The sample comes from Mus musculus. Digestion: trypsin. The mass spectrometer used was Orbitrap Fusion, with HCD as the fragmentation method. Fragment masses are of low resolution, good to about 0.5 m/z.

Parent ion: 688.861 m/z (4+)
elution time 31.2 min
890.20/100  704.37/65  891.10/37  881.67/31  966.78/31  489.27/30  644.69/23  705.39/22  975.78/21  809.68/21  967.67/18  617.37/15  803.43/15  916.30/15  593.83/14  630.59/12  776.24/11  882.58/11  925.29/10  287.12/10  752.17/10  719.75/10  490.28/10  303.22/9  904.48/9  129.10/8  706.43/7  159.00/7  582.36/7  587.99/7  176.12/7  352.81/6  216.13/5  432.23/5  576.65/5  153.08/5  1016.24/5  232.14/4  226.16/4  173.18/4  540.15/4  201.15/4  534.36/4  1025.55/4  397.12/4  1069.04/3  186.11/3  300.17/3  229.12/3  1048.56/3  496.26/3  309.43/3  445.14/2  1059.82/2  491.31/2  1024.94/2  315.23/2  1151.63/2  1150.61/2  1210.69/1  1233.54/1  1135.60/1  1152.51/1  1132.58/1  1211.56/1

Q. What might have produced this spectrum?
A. KPPVTLPRPTSLSQDSGSTVSQGEAGR, probability 99%

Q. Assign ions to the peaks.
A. y2 = 232.14; y3 = 303.22; y4 = 432.23; y5 = 489.27; y6 = 617.37; y6²⁺ = 309.43; y7 = 704.37; y7²⁺ = 352.81; y8 = 803.43; y9 = 904.48; y10²⁺ = 496.26; y11 = 1048.56; y12 = 1135.60; b2 = 226.16; b12²⁺ = 644.69; b14²⁺ = 752.17; b15²⁺ = 809.68; b17²⁺ = 881.67; b18²⁺ = 925.29; b19²⁺ = 975.78; b20²⁺ = 1025.55; b18-H2O²⁺ = 916.30; b19-H2O²⁺ = 966.78; b20-H2O²⁺ = 1016.24; y5+i = 490.28; y7+i = 705.39

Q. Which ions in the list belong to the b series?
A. b2, b12, b14, b15, b17, b18, b19 and b20.

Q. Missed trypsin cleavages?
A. Count: 0.

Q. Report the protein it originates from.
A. RIKEN cDNA 2900026A02 gene (2900026A02Rik, A0A1B0GR85), residues 192 to 218.

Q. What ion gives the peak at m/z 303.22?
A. The peak at m/z 303.22 is y3: the last 3 residues (AGR), charge 1+.